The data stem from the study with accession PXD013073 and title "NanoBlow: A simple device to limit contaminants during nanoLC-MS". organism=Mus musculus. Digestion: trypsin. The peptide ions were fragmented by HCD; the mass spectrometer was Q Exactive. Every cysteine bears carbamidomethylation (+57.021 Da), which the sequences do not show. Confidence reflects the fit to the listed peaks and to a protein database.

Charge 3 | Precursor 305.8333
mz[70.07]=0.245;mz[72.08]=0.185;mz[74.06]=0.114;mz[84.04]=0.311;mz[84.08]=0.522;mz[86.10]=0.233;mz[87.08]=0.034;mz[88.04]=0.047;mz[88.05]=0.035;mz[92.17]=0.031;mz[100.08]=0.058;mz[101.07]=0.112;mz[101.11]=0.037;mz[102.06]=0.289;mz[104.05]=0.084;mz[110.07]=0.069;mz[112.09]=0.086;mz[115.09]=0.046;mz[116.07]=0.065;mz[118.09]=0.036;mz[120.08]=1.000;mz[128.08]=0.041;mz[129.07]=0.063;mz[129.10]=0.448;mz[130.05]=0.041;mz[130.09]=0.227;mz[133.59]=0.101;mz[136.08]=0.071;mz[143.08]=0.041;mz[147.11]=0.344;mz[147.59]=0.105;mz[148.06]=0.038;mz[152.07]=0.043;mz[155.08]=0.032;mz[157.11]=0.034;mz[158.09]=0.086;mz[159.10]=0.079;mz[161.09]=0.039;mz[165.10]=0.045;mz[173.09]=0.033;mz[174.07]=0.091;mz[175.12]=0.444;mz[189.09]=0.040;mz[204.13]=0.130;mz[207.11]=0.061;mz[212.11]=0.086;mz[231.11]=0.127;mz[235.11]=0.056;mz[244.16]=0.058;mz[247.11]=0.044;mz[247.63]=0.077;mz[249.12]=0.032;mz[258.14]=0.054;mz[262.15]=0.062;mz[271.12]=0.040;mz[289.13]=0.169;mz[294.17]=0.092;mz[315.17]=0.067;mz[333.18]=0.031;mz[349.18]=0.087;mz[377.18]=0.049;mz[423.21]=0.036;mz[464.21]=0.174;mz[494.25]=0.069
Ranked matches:
  RHEAFQK - 80%
  another sequence or form - 20%
Neutral mass: 914.478 Da
Ions assigned:
m/z 120.08: immonium F
m/z 84.08: immonium K-NH3
m/z 129.10: y1-H2O
m/z 147.11: y1
m/z 84.04: immonium E-H2O
m/z 102.06: immonium E
m/z 130.09: y1-NH3
m/z 74.06: y1++
m/z 101.07: immonium Q
m/z 147.59: b2++
m/z 294.17: b2
m/z 212.11: b3++
m/z 112.09: immonium R-NH3
m/z 247.63: b4++
m/z 494.25: b4
m/z 110.07: immonium H
m/z 258.14: y2-NH3
m/z 101.11: immonium K
m/z 423.21: b3